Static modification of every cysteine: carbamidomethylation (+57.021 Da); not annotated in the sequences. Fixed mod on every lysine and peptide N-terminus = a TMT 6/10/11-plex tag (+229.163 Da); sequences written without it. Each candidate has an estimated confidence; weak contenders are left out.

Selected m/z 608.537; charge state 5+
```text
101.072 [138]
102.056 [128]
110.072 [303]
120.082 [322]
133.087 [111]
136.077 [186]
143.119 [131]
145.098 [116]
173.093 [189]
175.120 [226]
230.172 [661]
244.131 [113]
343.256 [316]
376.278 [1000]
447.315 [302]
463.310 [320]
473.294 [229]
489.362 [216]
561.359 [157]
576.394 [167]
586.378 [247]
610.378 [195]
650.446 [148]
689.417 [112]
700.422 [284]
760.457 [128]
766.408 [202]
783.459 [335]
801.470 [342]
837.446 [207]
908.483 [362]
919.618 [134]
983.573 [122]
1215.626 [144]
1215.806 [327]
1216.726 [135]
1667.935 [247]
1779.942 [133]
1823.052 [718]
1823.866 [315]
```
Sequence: AATLNTVTAAAQCGGDVHVLVAGANAK
Reliability: 90%
Runners-up: none
Mods: only the fixed ones
Formula: C124[13C]8H222N36[15N]2O41S
Calculated monoisotopic mass: 3037.6384 Da
From protein: Electron transfer flavoprotein subunit alpha (fixB, Q0KDF9)
Peaks accounted for: 376.278 = y1 | 447.315 = y2 | 561.359 = y3 | 689.417 = y5 | 760.457 = y6 | 473.294 = b3 | 586.378 = b4 | 700.422 = b5 | 801.470 = b6 | 783.459 = b6-18 | 983.573 = b8-18 | 244.131 = internal TAA | 101.072 = Imm-Q | 110.072 = Imm-H | 230.172 = cleaved tag

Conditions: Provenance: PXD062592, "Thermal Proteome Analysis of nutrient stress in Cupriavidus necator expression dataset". The sample was prepared from Cupriavidus necator H16. Experimental condition: strain: H16; material: cells. Proteins were proteolysed with trypsin. The instrument was Q Exactive. Processing: isotope clusters collapsed and converted to charge 1; other peaks left as measured.